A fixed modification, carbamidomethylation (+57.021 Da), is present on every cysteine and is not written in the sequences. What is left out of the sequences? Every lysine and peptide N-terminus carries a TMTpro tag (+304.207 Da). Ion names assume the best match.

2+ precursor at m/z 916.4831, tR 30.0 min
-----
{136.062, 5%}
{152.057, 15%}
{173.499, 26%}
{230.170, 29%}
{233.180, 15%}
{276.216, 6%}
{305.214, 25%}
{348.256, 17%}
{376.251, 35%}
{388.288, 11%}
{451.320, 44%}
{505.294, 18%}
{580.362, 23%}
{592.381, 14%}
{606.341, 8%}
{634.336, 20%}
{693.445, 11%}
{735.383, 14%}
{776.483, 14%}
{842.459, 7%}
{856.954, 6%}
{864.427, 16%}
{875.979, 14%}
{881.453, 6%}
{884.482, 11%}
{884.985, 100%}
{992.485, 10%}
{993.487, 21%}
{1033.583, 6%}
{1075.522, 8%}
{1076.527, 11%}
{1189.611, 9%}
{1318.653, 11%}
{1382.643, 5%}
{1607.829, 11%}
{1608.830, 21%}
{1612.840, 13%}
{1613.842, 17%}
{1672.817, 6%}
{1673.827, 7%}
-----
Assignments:
451.320 y1
580.362 y2
693.445 y3
376.251 b1
505.294 b2
634.336 b3
735.383 b4
864.427 b5
992.485 b6
776.483 y4-CH4SO
1033.583 y6-CH4SO
1075.522 b7-CH4SO
348.256 a1
606.341 a3
884.482 parent-CH4SO^2+
305.214 tag ion
Matches:
1. AEETEQM(ox)IEK [99%]
Modified residues: oxidation on M7 | Monoisotopic mass: 1830.9530 Da | Precursor error: -0.8 ppm | Explained intensity: 42% | Bonds covered: 9 of 9 | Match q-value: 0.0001 | Species: Rattus norvegicus | Measured neutral mass: 1830.952 Da

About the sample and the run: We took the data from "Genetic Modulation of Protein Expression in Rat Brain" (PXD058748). Organism of origin: Rattus norvegicus. Conditions of this sample: material: whole brain. Proteolysis: trypsin. The instrument in this experiment was Orbitrap Fusion; ions were fragmented by HCD.